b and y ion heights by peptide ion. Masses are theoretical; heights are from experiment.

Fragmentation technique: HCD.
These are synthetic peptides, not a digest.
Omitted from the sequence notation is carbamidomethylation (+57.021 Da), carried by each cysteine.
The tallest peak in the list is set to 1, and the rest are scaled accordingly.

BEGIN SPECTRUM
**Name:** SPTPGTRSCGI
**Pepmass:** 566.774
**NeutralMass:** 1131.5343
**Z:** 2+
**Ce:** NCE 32
m=132.102 h=0.061 "y1"
m=185.092 h=0.236 "b2"
m=286.140 h=0.127 "b3"
m=424.208 h=0.488 "y8^2"
m=474.732 h=0.073 "y9^2"
m=693.335 h=0.046 "y6"
m=750.356 h=0.116 "y7"
m=847.409 h=1.000 "y8"
m=948.457 h=0.213 "y9"
END SPECTRUM

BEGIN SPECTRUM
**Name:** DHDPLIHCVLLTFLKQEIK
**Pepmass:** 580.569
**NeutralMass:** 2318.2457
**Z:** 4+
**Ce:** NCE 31
m=147.113 h=0.213 "y1"
m=253.093 h=0.336 "b2"
m=260.197 h=0.157 "y2"
m=368.120 h=0.256 "b3"
m=414.704 h=0.074 "b7^2"
m=494.719 h=0.060 "b8^2"
m=503.800 h=0.072 "y8^2"
m=517.298 h=0.109 "y4"
m=543.645 h=0.095 "y13^3"
m=544.253 h=0.111 "b9^2"
m=578.257 h=0.124 "b5"
m=581.339 h=1.000 "y14^3"
m=600.795 h=0.160 "b10^2"
m=645.393 h=0.177 "y5"
m=651.385 h=0.361 "y16^3"
m=657.337 h=0.136 "b11^2"
m=687.359 h=0.089 "b17^3"
m=689.727 h=0.156 "y17^3"
m=691.341 h=0.109 "b6"
m=707.861 h=0.094 "b12^2"
m=814.963 h=0.126 "y13^2"
m=905.545 h=0.108 "y7"
END SPECTRUM

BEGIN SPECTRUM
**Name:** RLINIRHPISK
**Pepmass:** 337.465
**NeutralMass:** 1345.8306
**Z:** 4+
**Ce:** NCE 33
m=147.113 h=0.298 "y1"
m=222.644 h=0.400 "y4^2"
m=234.145 h=0.785 "y2"
m=270.192 h=0.422 "b2"
m=301.859 h=0.048 "b7^3"
m=347.229 h=0.333 "y3"
m=383.277 h=0.166 "b3"
m=383.756 h=1.000 "b6^2"
m=444.282 h=0.159 "y4"
m=452.285 h=0.400 "b7^2"
m=482.788 h=0.010 "y8^2"
m=497.319 h=0.312 "b4"
m=500.812 h=0.029 "b8^2"
m=581.341 h=0.016 "y5"
m=610.404 h=0.212 "b5"
m=766.505 h=0.182 "b6"
END SPECTRUM

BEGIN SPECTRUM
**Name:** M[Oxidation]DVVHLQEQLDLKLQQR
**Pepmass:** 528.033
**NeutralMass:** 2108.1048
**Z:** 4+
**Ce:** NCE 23
m=175.119 h=0.026 "y1"
m=263.070 h=0.096 "b2"
m=356.178 h=0.037 "b6^2"
m=362.138 h=0.055 "b3"
m=393.253 h=1.000 "y6^2"
m=431.236 h=0.046 "y3"
m=450.767 h=0.185 "y7^2"
m=507.309 h=0.264 "y8^2"
m=544.320 h=0.154 "y4"
m=548.758 h=0.056 "b9^2"
m=550.309 h=0.164 "y13^3"
m=571.338 h=0.146 "y9^2"
m=583.332 h=0.448 "y14^3"
m=598.265 h=0.053 "b5"
m=616.355 h=0.328 "y15^3"
m=635.859 h=0.211 "y10^2"
m=654.697 h=0.422 "y16^3"
m=662.814 h=0.109 "b11^2"
m=699.889 h=0.172 "y11^2"
m=756.431 h=0.092 "y12^2"
END SPECTRUM

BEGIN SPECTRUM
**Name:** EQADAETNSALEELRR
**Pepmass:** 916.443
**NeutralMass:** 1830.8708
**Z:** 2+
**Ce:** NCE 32
m=175.119 h=0.255 "y1"
m=258.108 h=0.082 "b2"
m=444.304 h=0.097 "y3"
m=573.347 h=0.076 "y4"
m=594.820 h=0.171 "y10^2"
m=694.860 h=1.000 "y12^2"
m=787.892 h=0.103 "y14^2"
m=851.921 h=0.139 "y15^2"
m=1657.766 h=0.063 "b15"
END SPECTRUM

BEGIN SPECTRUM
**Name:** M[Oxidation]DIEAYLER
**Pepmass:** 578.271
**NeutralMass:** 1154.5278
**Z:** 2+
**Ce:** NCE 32
m=175.119 h=0.180 "y1"
m=263.070 h=0.523 "b2"
m=290.658 h=0.004 "y4^2"
m=304.162 h=0.080 "y2"
m=326.177 h=0.002 "y5^2"
m=376.154 h=0.442 "b3"
m=417.246 h=0.153 "y3"
m=447.240 h=0.004 "y7^2"
m=505.196 h=0.041 "b4"
m=576.233 h=0.019 "b5"
m=580.309 h=0.321 "y4"
m=651.346 h=0.609 "y5"
m=739.297 h=0.006 "b6"
m=780.389 h=1.000 "y6"
m=893.473 h=0.305 "y7"
m=1008.500 h=0.141 "y8"
END SPECTRUM

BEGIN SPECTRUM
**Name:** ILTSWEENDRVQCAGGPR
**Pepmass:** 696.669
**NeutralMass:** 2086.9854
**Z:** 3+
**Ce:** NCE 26
m=175.119 h=0.005 "y1"
m=227.175 h=0.198 "b2"
m=328.223 h=0.045 "b3"
m=329.193 h=0.008 "y3"
m=386.215 h=0.006 "y4"
m=457.252 h=0.005 "y5"
m=500.759 h=0.025 "y9^2"
m=558.272 h=0.010 "y10^2"
m=615.294 h=0.070 "y11^2"
m=617.282 h=0.014 "y6"
m=622.799 h=0.005 "b10^2"
m=679.815 h=0.097 "y12^2"
m=744.336 h=0.193 "y13^2"
m=745.341 h=0.081 "y7"
m=837.376 h=0.222 "y14^2"
m=844.409 h=0.006 "y8"
m=880.892 h=0.278 "y15^2"
m=931.416 h=1.000 "y16^2"
m=987.958 h=0.116 "y17^2"
m=1000.510 h=0.005 "y9"
END SPECTRUM

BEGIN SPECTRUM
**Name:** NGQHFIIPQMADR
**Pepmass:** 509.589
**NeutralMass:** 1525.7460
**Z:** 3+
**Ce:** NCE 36
m=175.119 h=0.560 "y1"
m=181.095 h=0.021 "y3^2"
m=290.146 h=0.034 "y2"
m=300.130 h=0.026 "b3"
m=359.171 h=0.222 "y6^2"
m=361.183 h=0.236 "y3"
m=437.189 h=0.246 "b4"
m=492.223 h=0.588 "y4"
m=584.258 h=0.649 "b5"
m=620.282 h=0.407 "y5"
m=697.342 h=0.628 "b6"
m=717.335 h=1.000 "y6"
m=810.426 h=0.160 "b7"
END SPECTRUM